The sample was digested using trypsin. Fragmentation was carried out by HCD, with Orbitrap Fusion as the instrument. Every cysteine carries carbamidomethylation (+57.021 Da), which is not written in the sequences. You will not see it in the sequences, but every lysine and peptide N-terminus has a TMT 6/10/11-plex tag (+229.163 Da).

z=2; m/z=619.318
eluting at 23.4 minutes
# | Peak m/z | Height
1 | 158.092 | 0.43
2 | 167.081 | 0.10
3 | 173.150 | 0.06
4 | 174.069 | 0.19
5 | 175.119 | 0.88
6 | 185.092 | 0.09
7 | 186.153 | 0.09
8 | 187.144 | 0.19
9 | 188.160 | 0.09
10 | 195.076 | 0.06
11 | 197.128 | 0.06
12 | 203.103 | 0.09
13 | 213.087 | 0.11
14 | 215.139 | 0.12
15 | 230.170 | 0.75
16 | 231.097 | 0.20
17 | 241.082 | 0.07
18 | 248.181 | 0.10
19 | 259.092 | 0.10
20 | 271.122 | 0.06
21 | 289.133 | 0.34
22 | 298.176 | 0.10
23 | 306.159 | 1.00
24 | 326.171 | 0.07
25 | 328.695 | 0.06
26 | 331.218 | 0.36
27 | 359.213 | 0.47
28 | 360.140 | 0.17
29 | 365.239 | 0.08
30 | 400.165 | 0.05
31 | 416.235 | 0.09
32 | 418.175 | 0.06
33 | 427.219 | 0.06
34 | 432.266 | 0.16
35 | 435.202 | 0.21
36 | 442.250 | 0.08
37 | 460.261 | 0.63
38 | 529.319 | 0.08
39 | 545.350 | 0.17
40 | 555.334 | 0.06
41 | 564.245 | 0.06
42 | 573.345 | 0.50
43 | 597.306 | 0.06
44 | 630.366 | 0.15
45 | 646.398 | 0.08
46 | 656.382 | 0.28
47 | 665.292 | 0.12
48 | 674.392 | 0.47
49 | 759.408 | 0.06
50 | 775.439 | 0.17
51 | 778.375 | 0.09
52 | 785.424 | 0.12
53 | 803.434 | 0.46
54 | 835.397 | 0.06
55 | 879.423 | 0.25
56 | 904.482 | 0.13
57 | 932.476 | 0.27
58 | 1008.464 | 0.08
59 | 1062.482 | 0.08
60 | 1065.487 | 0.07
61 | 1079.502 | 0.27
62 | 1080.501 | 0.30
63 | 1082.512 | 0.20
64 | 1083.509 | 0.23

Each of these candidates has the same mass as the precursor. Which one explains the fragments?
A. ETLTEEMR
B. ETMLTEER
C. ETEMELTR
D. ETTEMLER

A fits best.

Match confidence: 0.99
Fragment assignments: 158.092 y1-NH3, 175.119 y1, 187.144 int(TL-CO), 197.128 int(TL-H2O), 203.103 int(TE-CO), 213.087 int(TE-H2O), 215.139 int(TL), 230.170 whole tag, 231.097 int(TE), 241.082 int(EE-H2O), 259.092 int(EE), 289.133 y2-NH3, 306.159 y2, 331.218 a1, 359.213 b1, 360.140 int(TEE), 418.175 y3-NH3, 432.266 a2, 435.202 y3, 442.250 b2-H2O, 460.261 b2, 545.350 a3, 555.334 b3-H2O, 564.245 y4, 573.345 b3, 646.398 a4, 656.382 b4-H2O, 665.292 y5, 674.392 b4, 775.439 a5, 778.375 y6, 785.424 b5-H2O, 803.434 b5, 879.423 y7, 904.482 a6, 932.476 b6